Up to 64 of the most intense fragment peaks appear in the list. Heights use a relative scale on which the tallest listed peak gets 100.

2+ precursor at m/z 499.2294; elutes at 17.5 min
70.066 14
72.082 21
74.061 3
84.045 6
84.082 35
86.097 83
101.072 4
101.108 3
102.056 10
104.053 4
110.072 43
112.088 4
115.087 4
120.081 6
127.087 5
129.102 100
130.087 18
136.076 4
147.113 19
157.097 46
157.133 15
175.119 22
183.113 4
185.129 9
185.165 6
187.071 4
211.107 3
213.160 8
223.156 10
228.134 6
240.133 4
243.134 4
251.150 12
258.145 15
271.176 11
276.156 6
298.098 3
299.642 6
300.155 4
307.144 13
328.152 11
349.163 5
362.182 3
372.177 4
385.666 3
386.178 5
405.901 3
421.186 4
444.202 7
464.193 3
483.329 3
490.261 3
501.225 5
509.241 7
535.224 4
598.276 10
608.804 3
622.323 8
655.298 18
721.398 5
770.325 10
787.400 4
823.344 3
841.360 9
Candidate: (carb)-LADGPGHC(cam)K (99%)
PTMs: carbamylation on the N-terminus and carbamidomethylation on C8; Formula: C40H64N14O14S; Calculated monoisotopic mass: 996.4447 Da; Mass error: -0.5 ppm; Matched intensity: 65%; Precursor neutral mass: 996.444 Da; Residues the ladder does not order: none
Fragment assignments:
y1: 147.11
y2: 307.14
y3: 444.20
y4: 501.23
y5: 598.28
y5 2+: 299.64
y6: 655.30
y6 2+: 328.15
y7: 770.33
y7 2+: 385.67
y8: 841.36
y8 2+: 421.19
b1: 157.10
b2: 228.13
y1-NH3: 130.09
y8-H2O: 823.34
a1: 129.10
internal AD: 187.07
internal HC(cam): 298.10
internal GPGH: 349.16
Imm-P: 70.07
Imm-K-NH3: 84.08
Imm-L/I: 86.10
Imm-K: 101.11
Imm-H: 110.07

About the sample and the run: Species sampled: Homo sapiens. The sample: material: lung tissue; clinical group: adjacent non-tumor lung; method: label-free LC-MS/MS, Q Exactive, basic reversed-phase fractionation; fraction: bRPLC fraction 10. The digesting enzyme was trypsin. Peptide fragmentation: HCD.